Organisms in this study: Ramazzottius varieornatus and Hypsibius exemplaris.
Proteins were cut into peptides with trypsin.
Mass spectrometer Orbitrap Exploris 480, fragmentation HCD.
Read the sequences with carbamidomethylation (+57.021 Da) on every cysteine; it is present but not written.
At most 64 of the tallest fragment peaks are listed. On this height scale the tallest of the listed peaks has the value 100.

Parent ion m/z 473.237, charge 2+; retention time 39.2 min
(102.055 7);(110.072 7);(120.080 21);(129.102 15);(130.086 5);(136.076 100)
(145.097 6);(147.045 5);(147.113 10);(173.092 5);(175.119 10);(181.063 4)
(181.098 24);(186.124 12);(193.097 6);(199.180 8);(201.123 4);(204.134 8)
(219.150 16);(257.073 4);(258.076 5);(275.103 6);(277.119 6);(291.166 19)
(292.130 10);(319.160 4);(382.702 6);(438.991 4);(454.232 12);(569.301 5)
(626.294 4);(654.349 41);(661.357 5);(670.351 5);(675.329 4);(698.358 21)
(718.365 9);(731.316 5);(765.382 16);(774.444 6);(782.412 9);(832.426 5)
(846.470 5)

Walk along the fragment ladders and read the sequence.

Precursor neutral mass is 944.459 Da (m/z 473.237, charge state 2+).

y ladder as read from the C-terminus, with water plus a proton (19.018) as the base:
y1 147.113: +128.095 = K
y2 204.134: +57.021 = G
y3 291.166: +87.032 = S
y4 454.232: +163.066 = Y
y6 654.349: +200.117 = a gap that fits L/I + S, or T + V (order open)
y7 782.412: +128.063 = Q
Subtract the last y ion from the whole peptide (MH+): 163.05 = Y

So far the sequence reads YQ(200.117 Da)YSGK, with masses in place of the unread parts.

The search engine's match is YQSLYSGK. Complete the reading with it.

200.117: SL, 200.116 by calculation
The peptide's calculated mass is 944.460 Da.

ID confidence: 0.99
What each peak is:
- imm Y, 136.076
- y6, 654.349
- y3, 291.166
- y7-NH3, 765.382
- y1-H2O, 129.102
- y4, 454.232
- y2-H2O, 186.124
- b2, 292.130
- y1, 147.113
- y7, 782.412
- y2, 204.134
- b2-NH3, 275.103
- y7-H2O^2+, 382.702
- y1-NH3, 130.086
- y6-NH3^2+, 319.160
- internal-SL, 201.123